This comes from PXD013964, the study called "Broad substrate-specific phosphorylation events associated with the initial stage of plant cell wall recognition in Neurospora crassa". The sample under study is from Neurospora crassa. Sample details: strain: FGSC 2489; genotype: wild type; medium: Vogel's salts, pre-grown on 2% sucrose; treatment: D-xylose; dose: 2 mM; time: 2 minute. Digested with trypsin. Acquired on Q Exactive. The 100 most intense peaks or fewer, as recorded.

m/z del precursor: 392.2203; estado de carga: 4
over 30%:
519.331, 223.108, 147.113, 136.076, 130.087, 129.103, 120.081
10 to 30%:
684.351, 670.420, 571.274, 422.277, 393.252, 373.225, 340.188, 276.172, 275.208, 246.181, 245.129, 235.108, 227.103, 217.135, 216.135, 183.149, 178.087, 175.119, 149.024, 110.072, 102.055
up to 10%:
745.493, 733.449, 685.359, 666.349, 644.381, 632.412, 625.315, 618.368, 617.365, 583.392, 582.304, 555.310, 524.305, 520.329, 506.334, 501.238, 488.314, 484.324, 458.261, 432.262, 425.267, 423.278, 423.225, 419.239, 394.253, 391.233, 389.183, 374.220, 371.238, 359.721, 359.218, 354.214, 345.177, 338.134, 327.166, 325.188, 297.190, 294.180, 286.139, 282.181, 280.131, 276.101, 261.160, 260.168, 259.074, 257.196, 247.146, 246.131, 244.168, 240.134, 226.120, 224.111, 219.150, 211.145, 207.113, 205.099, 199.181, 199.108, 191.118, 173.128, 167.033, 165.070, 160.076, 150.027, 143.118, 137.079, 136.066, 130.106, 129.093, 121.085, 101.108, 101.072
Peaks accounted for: [(147.113, "y1"), (275.208, "y2"), (422.277, "y3"), (519.331, "y4"), (260.168, "y4++"), (632.412, "y5"), (745.493, "y6"), (338.134, "b3"), (129.103, "y1-H2O"), (130.087, "y1-NH3"), (257.196, "y2-H2O"), (223.108, "a2"), (327.166, "int. SKE-H2O"), (340.188, "int. PEL"), (345.177, "int. SKE"), (373.225, "int. PFK"), (101.108, "imm. K"), (102.055, "imm. E"), (120.081, "imm. F"), (136.076, "imm. Y"), (121.085, "imm. F iso1"), (130.106, "y1-H2O iso1"), (137.079, "imm. Y iso1"), (224.111, "a2 iso1"), (423.278, "y3 iso1")]
Proposed peptides: {"SYSKEPELLPFKK": "secure"}
Molecular formula: C74H116N16O21 | Share of listed intensity explained: 55% | Bond coverage: 7 of 12 | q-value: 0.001 | Precursor neutral mass: 1564.852 Da | Order not fixed by the main ion series: S1-S3, K4-E7